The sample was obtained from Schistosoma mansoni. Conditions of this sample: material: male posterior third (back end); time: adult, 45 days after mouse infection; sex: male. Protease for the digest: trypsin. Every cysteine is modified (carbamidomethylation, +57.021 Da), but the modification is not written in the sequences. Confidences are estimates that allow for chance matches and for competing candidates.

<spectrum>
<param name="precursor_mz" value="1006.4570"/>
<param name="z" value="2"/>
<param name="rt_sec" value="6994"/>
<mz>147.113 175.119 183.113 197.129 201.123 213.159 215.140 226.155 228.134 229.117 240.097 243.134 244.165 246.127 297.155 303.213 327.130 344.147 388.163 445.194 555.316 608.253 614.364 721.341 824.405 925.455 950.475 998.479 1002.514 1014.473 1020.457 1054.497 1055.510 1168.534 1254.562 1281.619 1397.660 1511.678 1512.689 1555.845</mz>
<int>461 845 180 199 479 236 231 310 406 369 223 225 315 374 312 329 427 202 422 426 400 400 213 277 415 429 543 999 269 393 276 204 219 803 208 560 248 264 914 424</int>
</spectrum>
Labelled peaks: y1 = 175.12, y2 = 303.21, y6 = 824.41, y7 = 925.46, y8 = 1054.50, y9 = 1168.53, y10 = 1281.62, y12 = 1511.68, b2 = 228.13, b3 = 388.16, internal-IDD = 344.15
Candidates:
1. LNCIDDINETFNEMKR, probability 90%
Observed mass: 2010.899 Da